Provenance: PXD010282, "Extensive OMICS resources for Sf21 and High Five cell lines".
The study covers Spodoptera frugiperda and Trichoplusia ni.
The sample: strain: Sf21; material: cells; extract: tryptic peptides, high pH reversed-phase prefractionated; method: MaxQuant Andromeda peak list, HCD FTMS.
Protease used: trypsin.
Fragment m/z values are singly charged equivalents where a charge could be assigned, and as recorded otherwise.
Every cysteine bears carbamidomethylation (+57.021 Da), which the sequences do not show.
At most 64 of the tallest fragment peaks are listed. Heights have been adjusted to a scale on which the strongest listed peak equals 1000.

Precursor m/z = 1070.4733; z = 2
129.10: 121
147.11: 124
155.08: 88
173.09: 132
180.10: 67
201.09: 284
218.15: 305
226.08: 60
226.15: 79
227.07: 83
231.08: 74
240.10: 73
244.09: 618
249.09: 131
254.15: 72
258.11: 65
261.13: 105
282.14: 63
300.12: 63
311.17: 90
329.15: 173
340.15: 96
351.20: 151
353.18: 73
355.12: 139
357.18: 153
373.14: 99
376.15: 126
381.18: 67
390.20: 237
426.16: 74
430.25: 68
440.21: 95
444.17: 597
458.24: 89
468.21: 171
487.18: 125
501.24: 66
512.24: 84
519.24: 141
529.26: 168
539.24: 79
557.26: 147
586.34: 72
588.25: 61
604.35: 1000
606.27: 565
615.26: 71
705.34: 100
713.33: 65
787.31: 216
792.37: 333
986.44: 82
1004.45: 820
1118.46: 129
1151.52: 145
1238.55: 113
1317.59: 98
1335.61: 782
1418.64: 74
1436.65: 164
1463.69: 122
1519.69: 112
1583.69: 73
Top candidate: AEQDIM(ox)TPSFPDSVSEGDAK, probability 99%
Modifications: oxidation on M6 | Elemental formula: C89H138N22O37S | Mass error: +0.3 ppm | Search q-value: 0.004 | Neutral mass: 2138.932 Da
Fragment ions: [(1004.45, "y10"), (1335.61, "y13"), (244.09, "internal QD"), (444.17, "b4"), (606.27, "y6"), (792.37, "y8"), (218.15, "y2"), (201.09, "b2"), (390.20, "y4"), (329.15, "b3"), (529.26, "a5"), (1436.65, "y14"), (357.18, "internal QDI"), (557.26, "b5"), (1151.52, "y11"), (519.24, "y5"), (355.12, "internal EQD-H2O"), (173.09, "a2"), (249.09, "internal M(ox)T"), (376.15, "internal DIM(ox)"), (147.11, "y1"), (129.10, "y1-H2O"), (1238.55, "y12"), (1519.69, "y15-CH4SO"), (261.13, "internal IM(ox)"), (705.34, "y7"), (373.14, "internal EQD"), (1317.59, "y13-H2O"), (986.44, "y10-H2O"), (539.24, "b5-H2O"), (426.16, "b4-H2O"), (1418.64, "y14-H2O"), (231.08, "internal M(ox)T-H2O"), (240.10, "internal EQ-H2O"), (1583.69, "y15"), (615.26, "internal PDSVSE"), (258.11, "internal EQ"), (300.12, "internal PDS")]